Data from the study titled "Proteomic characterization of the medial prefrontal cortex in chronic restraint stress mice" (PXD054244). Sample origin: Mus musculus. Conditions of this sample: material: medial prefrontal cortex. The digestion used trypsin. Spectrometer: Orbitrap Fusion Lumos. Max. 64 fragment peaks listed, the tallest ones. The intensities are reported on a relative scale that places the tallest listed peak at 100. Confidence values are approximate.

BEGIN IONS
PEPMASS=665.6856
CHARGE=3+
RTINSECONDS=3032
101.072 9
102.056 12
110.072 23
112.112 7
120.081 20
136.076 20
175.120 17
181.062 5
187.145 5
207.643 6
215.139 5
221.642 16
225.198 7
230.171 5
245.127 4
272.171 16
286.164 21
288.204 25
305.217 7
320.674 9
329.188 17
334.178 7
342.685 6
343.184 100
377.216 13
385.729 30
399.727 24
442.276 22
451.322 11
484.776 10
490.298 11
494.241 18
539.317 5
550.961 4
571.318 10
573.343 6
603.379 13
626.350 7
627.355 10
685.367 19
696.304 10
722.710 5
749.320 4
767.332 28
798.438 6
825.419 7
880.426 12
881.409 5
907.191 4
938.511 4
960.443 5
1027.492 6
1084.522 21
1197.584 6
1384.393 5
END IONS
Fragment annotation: 343.18 -> b3(2+); 767.33 -> y7; 399.73 -> b4(2+); 110.07 -> imm. H; 442.28 -> b1; 286.16 -> b2(2+); 1084.52 -> y10; 120.08 -> imm. F; 685.37 -> b3; 494.24 -> y4; 175.12 -> y1; 221.64 -> b1(2+); 102.06 -> imm. E; 880.43 -> y8; 696.30 -> y6; 571.32 -> b2; 484.78 -> b6(2+); 305.22 -> tag ion; 334.18 -> b3-18(2+); 1197.58 -> y11; 798.44 -> b4; 1027.49 -> y9; 749.32 -> y7-18; 245.13 -> y2-17
Interpretation: (tmtpro)-HENILGFIASDMTSR, probability 0.99
Mods: a TMTpro tag on the N-terminus; Calculated monoisotopic mass: 1994.0216 Da; Precursor error: +6.7 ppm; Explained intensity: 60%; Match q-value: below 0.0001; Observed mass: 1994.035 Da; Order not fixed by the main ion series: S10-D11, M12-S14